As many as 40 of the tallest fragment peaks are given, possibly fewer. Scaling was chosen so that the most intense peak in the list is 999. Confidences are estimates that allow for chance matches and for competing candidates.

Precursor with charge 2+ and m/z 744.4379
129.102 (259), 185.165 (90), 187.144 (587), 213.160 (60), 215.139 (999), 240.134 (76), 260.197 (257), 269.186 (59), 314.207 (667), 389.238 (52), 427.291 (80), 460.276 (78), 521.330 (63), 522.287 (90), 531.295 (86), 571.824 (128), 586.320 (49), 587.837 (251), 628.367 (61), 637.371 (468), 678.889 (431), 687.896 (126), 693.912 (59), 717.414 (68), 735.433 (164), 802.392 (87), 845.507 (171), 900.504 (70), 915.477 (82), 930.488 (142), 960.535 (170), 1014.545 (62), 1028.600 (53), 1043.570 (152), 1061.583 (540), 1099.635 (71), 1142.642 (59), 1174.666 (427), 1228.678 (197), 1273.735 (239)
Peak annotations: 215.139 b(2)+ | 314.207 b(3)+ | 187.144 a(2)+ | 1061.583 y(9)+ | 637.371 y(11)++ | 678.889 b(12)++ | 1174.666 y(10)+ | 260.197 y(2)+ | 587.837 y(10)++ | 1273.735 y(11)+ | 1228.678 b(11)+ | 845.507 y(7)+ | 960.535 y(8)+ | 735.433 p-H2O++ | 1043.570 y(9)-H2O+ | 522.287 y(9)-H2O++ | 185.165 internal LV-CO | 531.295 y(9)++ | 427.291 b(4)+ | 460.276 y(4)+ | 1099.635 b(10)+ | 900.504 b(8)+ | 717.414 y(6)+ | 628.367 y(11)-H2O++ | 213.160 internal LV | 693.912 y(12)++ | 1028.600 b(9)+ | 389.238 y(3)+
Hits:
1. TLVITDKEKAEKL	99%
Modified residues: none
Calculated monoisotopic mass: 1486.8607 Da
Precursor error: +0.4 ppm
Bond coverage: 12 of 12
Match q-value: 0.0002
Protein match: Large ribosomal subunit protein eL38 (RPL38, P63173)
Organism: Homo sapiens
Measured neutral mass: 1486.861 Da
Order not shown by the fragments: none

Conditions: This one is from Homo sapiens. Conditions of this sample: strain: HEK 293T; extract: chymotrypsin digest. The proteins had been digested by chymotrypsin. The measurements used Q Exactive as the mass spectrometer and HCD for fragmentation.